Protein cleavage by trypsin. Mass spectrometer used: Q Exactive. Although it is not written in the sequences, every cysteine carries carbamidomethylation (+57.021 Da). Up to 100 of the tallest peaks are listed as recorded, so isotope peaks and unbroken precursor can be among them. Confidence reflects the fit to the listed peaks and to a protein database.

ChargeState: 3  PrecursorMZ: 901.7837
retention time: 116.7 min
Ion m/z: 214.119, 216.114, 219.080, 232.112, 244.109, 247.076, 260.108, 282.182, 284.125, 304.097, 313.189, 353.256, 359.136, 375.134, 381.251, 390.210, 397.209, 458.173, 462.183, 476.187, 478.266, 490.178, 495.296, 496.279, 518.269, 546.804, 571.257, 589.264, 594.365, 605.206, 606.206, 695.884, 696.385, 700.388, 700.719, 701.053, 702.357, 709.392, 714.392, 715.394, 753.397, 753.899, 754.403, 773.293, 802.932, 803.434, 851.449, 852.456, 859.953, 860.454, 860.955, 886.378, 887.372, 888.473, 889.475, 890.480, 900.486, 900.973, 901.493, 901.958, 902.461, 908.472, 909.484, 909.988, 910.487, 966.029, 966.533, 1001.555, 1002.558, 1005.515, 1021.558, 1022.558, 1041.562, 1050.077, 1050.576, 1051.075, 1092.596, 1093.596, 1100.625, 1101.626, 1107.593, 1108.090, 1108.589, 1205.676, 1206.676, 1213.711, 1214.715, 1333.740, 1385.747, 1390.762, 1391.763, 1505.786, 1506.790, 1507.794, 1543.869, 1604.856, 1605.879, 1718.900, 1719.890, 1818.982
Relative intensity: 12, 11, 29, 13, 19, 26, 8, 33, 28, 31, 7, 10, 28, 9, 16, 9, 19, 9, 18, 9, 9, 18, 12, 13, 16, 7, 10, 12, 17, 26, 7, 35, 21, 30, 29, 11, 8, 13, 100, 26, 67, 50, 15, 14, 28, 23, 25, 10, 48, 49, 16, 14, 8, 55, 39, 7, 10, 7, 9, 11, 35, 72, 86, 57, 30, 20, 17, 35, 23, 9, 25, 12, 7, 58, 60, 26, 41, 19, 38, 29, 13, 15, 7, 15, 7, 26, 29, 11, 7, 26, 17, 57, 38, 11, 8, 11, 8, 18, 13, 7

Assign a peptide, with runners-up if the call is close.
DMGWDPAIVNVN(deam)GGAIAIGHPVGASGAR [very high, 99%]

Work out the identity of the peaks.
214.119 int VN
216.114 int GW-CO
219.080 a2
244.109 int GW
247.076 b2
282.182 int PAI
284.125 int DPA
304.097 b3
313.189 int VNV
359.136 int GWD
381.251 int PAIV
390.210 y4
397.209 int DPAI
462.183 a4
490.178 b4
495.296 int PAIVN
518.269 y6
546.804 y12++
594.365 int PAIVNV
605.206 b5
606.206 b5 13C
695.884 y16++
696.385 y16++ 13C
714.392 y8
715.394 y8 13C
753.397 y17++
753.899 y17++ 13C
754.403 y17++ 13C2
773.293 b7
802.932 y18++
803.434 y18++ 13C
851.449 y9
852.456 y9 13C
859.953 y19++
860.454 y19++ 13C
860.955 y19++ 13C2
886.378 b8
908.472 y10
909.484 y20++
909.988 y20++ 13C
910.487 y20++ 13C2
966.029 y21++
966.533 y21++ 13C
1001.555 y22++
1021.558 y11
1022.558 y11 13C
1050.077 y23++
1050.576 y23++ 13C
1051.075 y23++ 13C2
1092.596 y12
1093.596 y12 13C
1107.593 y24++
1108.090 y24++ 13C
1108.589 y24++ 13C2
1205.676 y13
1206.676 y13 13C
1333.740 y15
1390.762 y16
1391.763 y16 13C
1505.786 y17
1506.790 y17 13C
1507.794 y17 13C2
1604.856 y18
1718.900 y19
1719.890 y19 13C